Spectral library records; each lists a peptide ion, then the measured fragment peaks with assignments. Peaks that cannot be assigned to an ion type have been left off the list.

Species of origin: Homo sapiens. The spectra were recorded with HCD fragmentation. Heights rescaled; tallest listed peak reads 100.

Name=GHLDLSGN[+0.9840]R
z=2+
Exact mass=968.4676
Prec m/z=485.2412
#,mass,RA,assignment
1,110.072,12,imm(H)
2,112.088,1,imm(R-NH3)
3,157.109,1,y1-H2O+
4,158.092,5,y1-NH3+
5,167.093,26,a2+
6,173.129,3,int. LS-CO
7,175.119,43,y1+
8,195.088,100,b2+
9,201.124,3,int. LS
10,212.103,1,b4++
11,223.155,3,int. HL-CO
12,251.150,2,int. HL
13,258.146,1,int. LSG
14,272.135,1,y2-H2O+
15,290.163,8,b3-H2O+
16,308.173,14,b3+
17,330.142,3,y3-NH3+
18,347.167,3,y3+
19,366.179,1,int. HLD
20,417.173,3,y4-NH3+
21,423.198,6,b4+
22,434.200,7,y4+
23,530.263,1,y5-NH3+
24,547.285,30,y5+
25,644.307,1,y6-H2O+
26,662.312,27,y6+
27,775.397,32,y7+
Confidence: secure, 99%